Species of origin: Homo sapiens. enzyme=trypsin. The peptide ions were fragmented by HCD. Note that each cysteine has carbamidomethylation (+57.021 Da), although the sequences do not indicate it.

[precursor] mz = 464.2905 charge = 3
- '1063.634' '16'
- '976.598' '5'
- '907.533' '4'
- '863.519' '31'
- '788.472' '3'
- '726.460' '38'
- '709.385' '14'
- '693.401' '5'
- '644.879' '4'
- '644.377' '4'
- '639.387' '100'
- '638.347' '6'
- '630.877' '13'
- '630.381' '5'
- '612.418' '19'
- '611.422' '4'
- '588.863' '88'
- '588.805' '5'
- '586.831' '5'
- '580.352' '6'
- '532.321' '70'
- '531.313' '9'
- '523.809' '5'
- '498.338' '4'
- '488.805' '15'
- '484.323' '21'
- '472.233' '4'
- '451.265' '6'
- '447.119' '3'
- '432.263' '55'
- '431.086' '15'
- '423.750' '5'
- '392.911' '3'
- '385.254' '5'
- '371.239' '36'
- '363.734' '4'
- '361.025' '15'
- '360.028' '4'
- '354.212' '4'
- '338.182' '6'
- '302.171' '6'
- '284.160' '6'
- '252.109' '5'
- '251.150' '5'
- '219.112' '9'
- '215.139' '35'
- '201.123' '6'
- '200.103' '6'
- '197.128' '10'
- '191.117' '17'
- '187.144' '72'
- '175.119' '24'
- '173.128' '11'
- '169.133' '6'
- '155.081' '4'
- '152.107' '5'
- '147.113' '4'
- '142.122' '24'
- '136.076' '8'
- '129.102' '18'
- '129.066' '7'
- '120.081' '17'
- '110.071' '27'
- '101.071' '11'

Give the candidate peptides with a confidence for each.
ITISIHNKLPVR, probability 0.99

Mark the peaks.
immonium H (110.071); internal IS-CO (173.128); y1 (175.119); a2 (187.144); b2-H2O (197.128); internal IS (201.123); b2 (215.139); internal IH (251.150); internal HN (252.109); internal TIS-H2O (284.160); internal TIS (302.171); internal SIH (338.182); y3-NH3 (354.212); y6^2+ (363.734); y3 (371.239); y10^3+ (392.911); y7-NH3^2+ (423.750); y7^2+ (432.263); internal ISIH (451.265); y4 (484.323); y8^2+ (488.805); y9-NH3^2+ (523.809); y9^2+ (532.321); y10-NH3^2+ (580.352); y10^2+ (588.863); y5 (612.418); y11-H2O^2+ (630.381); y11-NH3^2+ (630.877); y11^2+ (639.387); y6 (726.460); y7 (863.519); b8 (907.533); y8 (976.598); y9 (1063.634)